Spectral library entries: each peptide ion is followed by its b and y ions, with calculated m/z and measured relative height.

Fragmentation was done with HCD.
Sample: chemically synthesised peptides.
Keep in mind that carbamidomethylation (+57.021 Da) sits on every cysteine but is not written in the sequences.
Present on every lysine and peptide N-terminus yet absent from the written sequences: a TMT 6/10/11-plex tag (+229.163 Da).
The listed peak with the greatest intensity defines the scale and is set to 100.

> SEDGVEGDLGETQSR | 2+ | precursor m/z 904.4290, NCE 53
x = 175.119; y = 96; assignment = y1
x = 262.151; y = 32; assignment = y2
x = 317.202; y = 68; assignment = b1
x = 390.210; y = 11; assignment = y3
x = 446.245; y = 37; assignment = b2
x = 491.257; y = 18; assignment = y4
x = 561.272; y = 100; assignment = b3
x = 618.293; y = 75; assignment = b4
x = 620.300; y = 2; assignment = y5
x = 677.321; y = 3; assignment = y6
x = 717.362; y = 27; assignment = b5
x = 790.405; y = 10; assignment = y7
x = 846.404; y = 6; assignment = b6
x = 903.426; y = 4; assignment = b7
x = 962.454; y = 1; assignment = y9
x = 1018.453; y = 18; assignment = b8

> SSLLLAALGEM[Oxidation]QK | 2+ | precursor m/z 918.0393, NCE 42
x = 317.202; y = 32; assignment = b1
x = 376.276; y = 33; assignment = y1
x = 404.234; y = 76; assignment = b2
x = 504.334; y = 20; assignment = y2
x = 517.318; y = 100; assignment = b3
x = 630.402; y = 94; assignment = b4
x = 651.370; y = 1; assignment = y3
x = 743.486; y = 51; assignment = b5
x = 814.524; y = 40; assignment = b6
x = 837.434; y = 2; assignment = y5
x = 885.561; y = 25; assignment = b7
x = 998.645; y = 6; assignment = b8
x = 1055.666; y = 5; assignment = b9
x = 1184.709; y = 3; assignment = b10

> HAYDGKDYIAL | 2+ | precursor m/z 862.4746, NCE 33
x = 367.229; y = 36; assignment = b1
x = 438.266; y = 24; assignment = b2
x = 565.822; y = 8; assignment = b6(2+)
x = 601.330; y = 11; assignment = b3
x = 623.335; y = 100; assignment = b7(2+)
x = 704.867; y = 62; assignment = b8(2+)
x = 716.357; y = 57; assignment = b4
x = 761.409; y = 81; assignment = b9(2+)
x = 773.378; y = 2; assignment = b5
x = 796.927; y = 58; assignment = b10(2+)
x = 951.571; y = 2; assignment = y6
x = 1008.593; y = 45; assignment = y7
x = 1123.620; y = 8; assignment = y8
x = 1286.683; y = 12; assignment = y9
x = 1357.720; y = 19; assignment = y10

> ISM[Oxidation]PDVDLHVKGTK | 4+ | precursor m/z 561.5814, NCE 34
x = 343.254; y = 6; assignment = b1
x = 376.582; y = 45; assignment = y6(3+)
x = 414.276; y = 37; assignment = y7(3+)
x = 430.286; y = 9; assignment = b2
x = 446.305; y = 78; assignment = y4(2+)
x = 452.619; y = 9; assignment = y8(3+)
x = 477.323; y = 3; assignment = y2
x = 485.641; y = 26; assignment = y9(3+)
x = 495.839; y = 100; assignment = y5(2+)
x = 534.345; y = 19; assignment = y3
x = 556.335; y = 10; assignment = y11(3+)
x = 564.369; y = 83; assignment = y6(2+)
x = 570.660; y = 5; assignment = b11(3+)
x = 577.322; y = 35; assignment = b3
x = 620.911; y = 21; assignment = y7(2+)
x = 627.323; y = 8; assignment = b9(2+)
x = 676.858; y = 1; assignment = b10(2+)
x = 678.424; y = 28; assignment = y8(2+)
x = 727.958; y = 9; assignment = y9(2+)
x = 785.472; y = 3; assignment = y10(2+)
x = 789.401; y = 12; assignment = b5
x = 833.998; y = 5; assignment = y11(2+)
x = 1003.497; y = 10; assignment = b7
x = 1116.581; y = 4; assignment = b8

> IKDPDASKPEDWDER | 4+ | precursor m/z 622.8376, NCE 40
x = 175.119; y = 25; assignment = y1
x = 304.162; y = 80; assignment = y2
x = 343.254; y = 7; assignment = b1
x = 350.760; y = 4; assignment = b2(2+)
x = 408.273; y = 100; assignment = b3(2+)
x = 419.188; y = 1; assignment = y3
x = 514.313; y = 19; assignment = b5(2+)
x = 514.987; y = 3; assignment = b8(3+)
x = 549.832; y = 2; assignment = b6(2+)
x = 590.352; y = 1; assignment = b10(3+)
x = 593.348; y = 2; assignment = b7(2+)
x = 605.268; y = 20; assignment = y4
x = 628.694; y = 7; assignment = b11(3+)
x = 695.844; y = 1; assignment = y9(2+)
x = 720.295; y = 4; assignment = y5
x = 729.063; y = 5; assignment = b13(3+)
x = 731.362; y = 12; assignment = y10(2+)
x = 772.077; y = 1; assignment = b14(3+)
x = 837.402; y = 14; assignment = y12(2+)
x = 946.390; y = 12; assignment = y7
x = 1027.619; y = 2; assignment = b5